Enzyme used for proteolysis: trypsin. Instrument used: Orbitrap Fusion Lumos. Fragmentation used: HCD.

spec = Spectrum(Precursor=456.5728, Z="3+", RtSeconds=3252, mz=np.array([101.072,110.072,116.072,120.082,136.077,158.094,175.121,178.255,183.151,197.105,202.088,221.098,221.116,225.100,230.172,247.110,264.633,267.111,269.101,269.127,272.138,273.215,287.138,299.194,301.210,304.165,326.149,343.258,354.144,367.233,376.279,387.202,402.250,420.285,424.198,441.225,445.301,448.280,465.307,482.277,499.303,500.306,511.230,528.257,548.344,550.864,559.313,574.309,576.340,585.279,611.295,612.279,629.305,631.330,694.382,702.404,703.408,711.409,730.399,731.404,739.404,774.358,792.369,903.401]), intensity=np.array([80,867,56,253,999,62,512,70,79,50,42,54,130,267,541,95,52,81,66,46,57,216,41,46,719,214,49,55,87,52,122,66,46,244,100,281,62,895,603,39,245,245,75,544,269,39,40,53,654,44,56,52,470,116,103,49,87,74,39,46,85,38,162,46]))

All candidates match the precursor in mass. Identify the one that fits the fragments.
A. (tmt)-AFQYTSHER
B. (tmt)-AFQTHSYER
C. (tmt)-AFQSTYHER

A, sequence (tmt)-AFQYTSHER.

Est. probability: 0.99
Peak annotations:
101.07 → Q immonium
110.07 → H immonium
120.08 → F immonium
136.08 → Y immonium
158.09 → y1-NH3
175.12 → y1
197.11 → internal SH-CO
221.12 → y3(2+)
225.10 → internal SH
230.17 → tag ion
264.63 → y4(2+)
267.11 → internal HE
273.22 → a1
287.14 → y2-NH3
301.21 → b1
304.17 → y2
326.15 → internal TSH
354.14 → internal SHE
420.29 → a2
424.20 → y3-NH3
441.23 → y3
448.28 → b2
511.23 → y4-NH3
528.26 → y4
548.34 → a3
559.31 → b3-NH3
576.34 → b3
611.30 → y5-H2O
612.28 → y5-NH3
629.31 → y5
711.41 → a4
739.40 → b4
774.36 → y6-H2O
792.37 → y6
903.40 → y7-NH3